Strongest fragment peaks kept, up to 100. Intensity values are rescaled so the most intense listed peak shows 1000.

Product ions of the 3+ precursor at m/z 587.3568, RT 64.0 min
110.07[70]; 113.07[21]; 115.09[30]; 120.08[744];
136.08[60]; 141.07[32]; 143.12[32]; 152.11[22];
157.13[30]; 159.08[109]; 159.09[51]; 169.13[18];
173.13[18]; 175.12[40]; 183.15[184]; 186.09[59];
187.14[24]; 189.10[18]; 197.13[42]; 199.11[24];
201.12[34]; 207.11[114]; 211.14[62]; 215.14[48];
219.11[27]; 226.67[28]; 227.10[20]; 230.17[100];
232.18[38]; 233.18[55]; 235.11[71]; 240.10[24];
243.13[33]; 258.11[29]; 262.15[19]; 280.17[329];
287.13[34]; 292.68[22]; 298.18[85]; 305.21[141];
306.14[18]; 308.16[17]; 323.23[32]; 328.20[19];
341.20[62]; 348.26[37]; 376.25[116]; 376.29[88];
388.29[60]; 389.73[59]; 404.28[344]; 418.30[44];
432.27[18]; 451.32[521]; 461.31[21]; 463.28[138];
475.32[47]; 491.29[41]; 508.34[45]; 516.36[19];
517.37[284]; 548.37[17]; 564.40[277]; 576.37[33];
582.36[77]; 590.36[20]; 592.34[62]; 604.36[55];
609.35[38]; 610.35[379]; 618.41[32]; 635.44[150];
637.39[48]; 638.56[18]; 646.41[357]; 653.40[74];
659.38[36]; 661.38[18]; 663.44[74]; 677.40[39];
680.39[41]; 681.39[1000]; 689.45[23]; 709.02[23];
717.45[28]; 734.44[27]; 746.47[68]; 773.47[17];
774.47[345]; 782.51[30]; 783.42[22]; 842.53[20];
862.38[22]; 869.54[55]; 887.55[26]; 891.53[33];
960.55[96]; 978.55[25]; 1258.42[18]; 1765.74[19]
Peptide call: (+304.21)-ASFAPISFAIK(+304.21) [very strong]
Modifications: a TMTpro tag on the N-terminus and a TMTpro tag on K11 | Theoretical neutral mass: 1759.0529 Da | Bonds covered: 9 of 10 | Protein's organism: Homo sapiens | Precursor neutral mass: 1759.049 Da
Explained peaks: y1 = 451.32, y2 = 564.40, y3 = 635.44, y4 = 782.51, y5 = 869.54, b1 = 376.25, b2 = 463.28, b3 = 610.35, b4 = 681.39, b6 = 891.53, b7 = 978.55, y3-17 = 618.41, b3-18 = 592.34, b7-18 = 960.55, a1 = 348.26, a3 = 582.36, a4 = 653.40, internal IS-28 = 173.13, internal PI-28 = 183.15, internal IS = 201.12, internal SF-28 = 207.11, internal PI = 211.14, internal FA = 219.11, internal SF = 235.11, internal PIS-18 = 280.17, internal PIS = 298.18, internal SFA = 306.14, Imm-F = 120.08, whole tag = 305.21

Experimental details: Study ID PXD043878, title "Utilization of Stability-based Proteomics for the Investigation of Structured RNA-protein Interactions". Organism(s): Homo sapiens. The sample: strain: LNCaP; material: nuclear lysate. Digestion: trypsin. Fragmentation by HCD; spectra measured on Orbitrap Exploris 480.